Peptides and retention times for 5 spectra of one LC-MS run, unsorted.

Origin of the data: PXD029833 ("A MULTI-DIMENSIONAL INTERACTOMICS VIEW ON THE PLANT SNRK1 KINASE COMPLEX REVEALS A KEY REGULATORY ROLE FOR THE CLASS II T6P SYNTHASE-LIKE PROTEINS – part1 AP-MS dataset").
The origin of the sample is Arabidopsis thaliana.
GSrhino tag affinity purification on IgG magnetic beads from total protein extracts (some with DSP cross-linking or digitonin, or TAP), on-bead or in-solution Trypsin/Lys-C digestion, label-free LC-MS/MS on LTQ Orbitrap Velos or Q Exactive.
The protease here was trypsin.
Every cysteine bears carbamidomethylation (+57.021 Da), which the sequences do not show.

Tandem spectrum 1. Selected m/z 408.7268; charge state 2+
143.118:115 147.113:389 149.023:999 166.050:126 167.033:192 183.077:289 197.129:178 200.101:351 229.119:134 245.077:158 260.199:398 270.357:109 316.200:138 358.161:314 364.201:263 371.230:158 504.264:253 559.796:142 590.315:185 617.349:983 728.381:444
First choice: AQLDELK
Match confidence: 0.95
What each peak is:
y5 617.35
y6-NH3 728.38
y2 260.20
y1 147.11
b2 200.10
LDE internal 358.16
b2-NH3 183.08
y6-H2O++ 364.20
y4 504.26
DE internal 245.08
y3-H2O 371.23
LD internal 229.12
Eluted at 23.8 min

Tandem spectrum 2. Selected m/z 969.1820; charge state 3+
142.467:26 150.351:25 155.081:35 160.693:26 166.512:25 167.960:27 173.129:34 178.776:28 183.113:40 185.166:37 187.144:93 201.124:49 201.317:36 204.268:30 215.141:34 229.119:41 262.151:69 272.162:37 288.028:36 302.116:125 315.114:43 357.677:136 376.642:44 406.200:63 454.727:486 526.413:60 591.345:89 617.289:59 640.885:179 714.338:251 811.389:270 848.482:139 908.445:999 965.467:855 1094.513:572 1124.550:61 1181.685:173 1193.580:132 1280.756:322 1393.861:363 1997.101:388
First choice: TLGLVLLRGEEVISMTVEGPPPPEESR
Match confidence: 0.99
What each peak is:
y8 908.45
y9 965.47
y10 1094.51
y8++ 454.73
b13 1393.86
b12 1280.76
y7 811.39
y6 714.34
b12++ 640.89
b11 1181.69
b16-NH3++ 848.48
y6++ 357.68
y11 1193.58
a2 187.14
b11++ 591.35
y2 262.15
y7++ 406.20
y5 617.29
IS internal 201.12
EV internal 229.12
IS-H2O internal 183.11
b3 272.16
GP internal 155.08
IS-CO internal 173.13
b2 215.14
Eluted at 52.0 min

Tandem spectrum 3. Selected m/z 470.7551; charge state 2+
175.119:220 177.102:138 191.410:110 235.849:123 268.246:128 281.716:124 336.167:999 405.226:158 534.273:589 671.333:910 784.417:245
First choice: GVIHEMVR
Match confidence: 0.99
What each peak is:
y5++ 336.17
y5 671.33
y4 534.27
y6 784.42
y1 175.12
y3 405.23
Eluted at 23.6 min

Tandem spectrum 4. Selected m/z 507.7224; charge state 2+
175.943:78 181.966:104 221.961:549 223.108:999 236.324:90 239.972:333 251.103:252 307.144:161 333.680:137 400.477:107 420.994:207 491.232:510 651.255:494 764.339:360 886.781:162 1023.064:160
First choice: SYICPSCK
Match confidence: 0.99
What each peak is:
a2 223.11
y4 491.23
y5 651.26
y6 764.34
b2 251.10
y2 307.14
Eluted at 21.8 min

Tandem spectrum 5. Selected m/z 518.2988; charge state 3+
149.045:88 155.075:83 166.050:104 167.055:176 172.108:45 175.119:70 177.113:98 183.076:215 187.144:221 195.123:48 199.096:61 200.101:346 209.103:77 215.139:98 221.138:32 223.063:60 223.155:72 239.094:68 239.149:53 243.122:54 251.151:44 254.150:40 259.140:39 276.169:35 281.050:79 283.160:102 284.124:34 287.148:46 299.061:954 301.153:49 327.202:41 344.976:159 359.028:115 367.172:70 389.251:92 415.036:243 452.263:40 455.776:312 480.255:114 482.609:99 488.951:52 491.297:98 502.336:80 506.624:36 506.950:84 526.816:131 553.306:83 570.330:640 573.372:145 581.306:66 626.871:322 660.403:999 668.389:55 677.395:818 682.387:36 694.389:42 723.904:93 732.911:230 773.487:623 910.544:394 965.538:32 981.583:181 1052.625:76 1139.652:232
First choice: AQTLSAAHISALLTR
Match confidence: 0.99
What each peak is:
y6 660.40
y13++ 677.40
y11++ 570.33
y7 773.49
y8 910.54
b2 200.10
y12++ 626.87
y8++ 455.78
y11 1139.65
y14-NH3++ 732.91
TL-CO internal 187.14
b2-NH3 183.08
y9 981.58
y5 573.37
y10++ 526.82
TL internal 215.14
y9++ 491.30
y3 389.25
y4 502.34
AH internal 209.10
y10 1052.63
HI-CO internal 223.16
SAAH internal 367.17
y1 175.12
y13-H2O++ 668.39
b3 301.15
a2 172.11
HI internal 251.15
y2-NH3 259.14
y2 276.17
b3-NH3 284.12
Eluted at 43.0 min